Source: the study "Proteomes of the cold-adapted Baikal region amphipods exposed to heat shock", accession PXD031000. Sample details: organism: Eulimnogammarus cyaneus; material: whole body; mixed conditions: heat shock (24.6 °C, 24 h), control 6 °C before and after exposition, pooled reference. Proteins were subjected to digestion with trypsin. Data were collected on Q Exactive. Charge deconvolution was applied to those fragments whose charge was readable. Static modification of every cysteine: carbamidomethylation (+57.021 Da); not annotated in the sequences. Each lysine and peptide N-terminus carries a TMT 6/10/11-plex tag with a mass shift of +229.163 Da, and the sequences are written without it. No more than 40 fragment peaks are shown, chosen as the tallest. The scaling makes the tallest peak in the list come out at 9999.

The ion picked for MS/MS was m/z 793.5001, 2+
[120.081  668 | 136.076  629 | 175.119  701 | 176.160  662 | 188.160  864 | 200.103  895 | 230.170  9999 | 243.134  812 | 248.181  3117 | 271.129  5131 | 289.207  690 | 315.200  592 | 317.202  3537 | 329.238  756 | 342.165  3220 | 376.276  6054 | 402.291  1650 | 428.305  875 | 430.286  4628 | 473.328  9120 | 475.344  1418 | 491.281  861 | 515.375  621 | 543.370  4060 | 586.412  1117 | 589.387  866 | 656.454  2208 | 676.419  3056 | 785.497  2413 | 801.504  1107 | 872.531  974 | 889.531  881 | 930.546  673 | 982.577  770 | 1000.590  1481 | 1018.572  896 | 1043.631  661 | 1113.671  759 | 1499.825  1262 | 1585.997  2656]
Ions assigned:
ion	m/z
y1 +K	376.276
y2 +P	473.328
y3 +L	586.412
y5 +SQ	801.504
y6 +E	930.546
y7 +L	1043.631
b1 +S	317.202
b2 +I	430.286
b3 +I	543.370
b4 +L	656.454
b5 +E	785.497
b6 +S	872.531
b7 +Q	1000.590
b8 +L	1113.671
b7-H2O	982.577
a1	289.207
a2	402.291
a3	515.375
precursor	1585.997
int. LE	243.134
tag ion	230.170
Peptide matches:
1. SIILESQLPK	high
Modifications: only the fixed ones; Molecular formula: C67[13C]8H130N14[15N]2O20; Calculated mass: 1584.9856 Da; Mass error: +0.0 ppm; Order taken from the database: none